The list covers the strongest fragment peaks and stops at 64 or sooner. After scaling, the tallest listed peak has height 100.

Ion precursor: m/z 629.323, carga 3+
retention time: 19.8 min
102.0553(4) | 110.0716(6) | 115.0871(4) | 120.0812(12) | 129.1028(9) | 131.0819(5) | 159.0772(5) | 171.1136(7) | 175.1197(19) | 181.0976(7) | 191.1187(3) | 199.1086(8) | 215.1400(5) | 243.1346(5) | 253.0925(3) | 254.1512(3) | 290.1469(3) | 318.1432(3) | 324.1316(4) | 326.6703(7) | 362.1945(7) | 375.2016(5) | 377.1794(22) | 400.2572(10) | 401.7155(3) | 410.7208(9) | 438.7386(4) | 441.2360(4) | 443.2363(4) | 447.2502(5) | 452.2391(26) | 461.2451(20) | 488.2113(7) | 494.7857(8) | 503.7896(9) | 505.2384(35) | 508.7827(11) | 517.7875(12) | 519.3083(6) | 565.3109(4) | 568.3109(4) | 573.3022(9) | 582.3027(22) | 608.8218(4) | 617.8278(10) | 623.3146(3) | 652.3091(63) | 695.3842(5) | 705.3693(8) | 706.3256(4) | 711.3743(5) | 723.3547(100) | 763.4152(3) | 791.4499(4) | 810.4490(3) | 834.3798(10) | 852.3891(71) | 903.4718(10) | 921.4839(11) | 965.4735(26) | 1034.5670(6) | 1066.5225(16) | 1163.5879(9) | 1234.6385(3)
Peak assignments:
| m/z | ion |
|---|---|
| 175.1197 | y1 |
| 290.1469 | y2 |
| 377.1794 | y3 |
| 505.2384 | y4 |
| 652.3091 | y5 |
| 852.3891 | y7 |
| 965.4735 | y8 |
| 1066.5225 | y9 |
| 159.0772 | b2 |
| 400.2572 | b4 |
| 362.1945 | b7^2 |
| 410.7208 | b8^2 |
| 921.4839 | b9 |
| 461.2451 | b9^2 |
| 1034.5670 | b10 |
| 517.7875 | b10^2 |
| 1234.6385 | b12 |
| 617.8278 | b12^2 |
| 488.2113 | y4-NH3 |
| 318.1432 | y5-NH3^2 |
| 706.3256 | y6-NH3 |
| 834.3798 | y7-H2O |
| 254.1512 | b3-H2O |
| 519.3083 | b5-H2O |
| 705.3693 | b7-H2O |
| 401.7155 | b8-H2O^2 |
| 903.4718 | b9-H2O |
| 452.2391 | b9-H2O^2 |
| 508.7827 | b10-H2O^2 |
| 573.3022 | b11-H2O^2 |
| 608.8218 | b12-H2O^2 |
| 131.0819 | a2 |
| 623.3146 | precursor-H2O^3 |
| 171.1136 | internal PT-CO |
| 181.0976 | internal PT-H2O |
| 199.1086 | internal PT |
| 215.1400 | internal TL |
| 243.1346 | internal LE |
| 253.0925 | internal HD |
| 324.1316 | internal HDA |
| 441.2360 | internal PTLE |
| 102.0553 | imm E |
| 110.0716 | imm H |
| 120.0812 | imm F |
Possible identities:
* GTLKHDAPTLEAFQSDR [confident, 99%]
Formula: C81H128N24O28 | Monoisotopic mass: 1884.9330 Da | Explained intensity: 71% | Backbone bonds with an ion: 11 of 16 | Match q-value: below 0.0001 | Organism: Nitratidesulfovibrio vulgaris | Neutral mass: 1884.947 Da | Residues the ladder does not order: G1-T2, L3-K4, H5-A7, E11-A12

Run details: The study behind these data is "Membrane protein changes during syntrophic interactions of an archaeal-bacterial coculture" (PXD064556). Organisms in this study: Nitratidesulfovibrio vulgaris str. Hildenborough and Methanococcus maripaludis S2. Recorded for this sample: material: whole cells; medium: CCMA medium, anaerobic, 37 °C; time: stationary phase. The protease here was trypsin. For these measurements the instrument was Orbitrap Exploris 480 and fragmentation was done by HCD.